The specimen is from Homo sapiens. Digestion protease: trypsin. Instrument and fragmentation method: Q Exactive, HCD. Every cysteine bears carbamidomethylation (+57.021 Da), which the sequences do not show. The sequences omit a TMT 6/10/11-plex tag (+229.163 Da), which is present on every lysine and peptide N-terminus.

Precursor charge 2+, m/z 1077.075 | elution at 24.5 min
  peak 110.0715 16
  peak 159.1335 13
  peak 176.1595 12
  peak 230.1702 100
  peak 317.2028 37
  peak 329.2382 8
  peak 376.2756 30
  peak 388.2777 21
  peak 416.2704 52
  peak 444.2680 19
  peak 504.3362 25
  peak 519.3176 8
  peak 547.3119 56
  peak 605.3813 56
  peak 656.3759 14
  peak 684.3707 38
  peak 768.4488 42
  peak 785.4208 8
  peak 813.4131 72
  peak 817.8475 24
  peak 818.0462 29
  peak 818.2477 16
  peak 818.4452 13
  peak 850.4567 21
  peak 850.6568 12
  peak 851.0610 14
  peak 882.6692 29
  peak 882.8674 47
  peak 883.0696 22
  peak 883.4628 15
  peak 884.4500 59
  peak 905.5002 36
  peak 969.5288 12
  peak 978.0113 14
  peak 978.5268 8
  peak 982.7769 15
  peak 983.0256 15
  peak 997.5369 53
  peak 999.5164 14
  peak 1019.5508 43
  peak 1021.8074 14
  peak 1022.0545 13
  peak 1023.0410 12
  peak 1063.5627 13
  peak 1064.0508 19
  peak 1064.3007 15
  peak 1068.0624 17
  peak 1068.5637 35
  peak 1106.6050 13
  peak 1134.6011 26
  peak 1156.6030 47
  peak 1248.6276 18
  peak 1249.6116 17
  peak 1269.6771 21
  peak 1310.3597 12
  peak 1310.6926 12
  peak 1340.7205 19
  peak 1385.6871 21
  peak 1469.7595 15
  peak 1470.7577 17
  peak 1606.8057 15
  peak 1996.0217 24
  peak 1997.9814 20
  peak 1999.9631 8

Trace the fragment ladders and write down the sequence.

For the precursor at m/z 1077.075 in charge state 2+, the neutral mass is 2152.135 Da.

Reading the y ions from the C-terminus, with water plus a proton (19.018) as the start:
y1 376.2756: +357.2578 = K(+229.16)
y2 504.3362: +128.0606 = Q
y3 605.3813: +101.0451 = T
y4 768.4488: +163.0675 = Y
y5 905.5002: +137.0514 = H
y6 1019.5508: +114.0506 = N
y7 1156.6030: +137.0522 = H
y8 1269.6771: +113.0741 = L/I
y9 1340.7205: +71.0434 = A
y10 1469.7595: +129.0390 = E
y11 1606.8057: +137.0462 = H
The last y ion falls 546.34 short of MH+, which corresponds to a gap of unknown composition

We read the b series from the N-terminus, starting from a proton (1.007):
b1 317.2028: +316.1955 = S with the terminal +229.16
b2 416.2704: +99.0676 = V
b3 547.3119: +131.0415 = M
b4 684.3707: +137.0588 = H
b5 813.4131: +129.0424 = E
b6 884.4500: +71.0369 = A
b7 997.5369: +113.0869 = L/I
b8 1134.6011: +137.0642 = H
b9 1248.6276: +114.0265 = N
b10 1385.6871: +137.0595 = H

The peptide SVMHEALHNHYTQK is the match, with a theoretical mass of 2152.125 Da. The ladders do not distinguish L from I.

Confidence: high
Peak assignments:
m/z 376.2756: y1
m/z 504.3362: y2
m/z 605.3813: y3
m/z 768.4488: y4
m/z 905.5002: y5
m/z 1019.5508: y6
m/z 1156.6030: y7
m/z 1269.6771: y8
m/z 1340.7205: y9
m/z 1469.7595: y10
m/z 1606.8057: y11
m/z 317.2028: b1
m/z 416.2704: b2
m/z 547.3119: b3
m/z 684.3707: b4
m/z 813.4131: b5
m/z 884.4500: b6
m/z 997.5369: b7
m/z 1134.6011: b8
m/z 1248.6276: b9
m/z 1385.6871: b10
m/z 388.2777: a2
m/z 519.3176: a3
m/z 656.3759: a4
m/z 785.4208: a5
m/z 1068.0624: parent-H2O++
m/z 1068.5637: parent-NH3++
m/z 110.0715: imm H
m/z 230.1702: tag ion
m/z 1470.7577: y10 M+1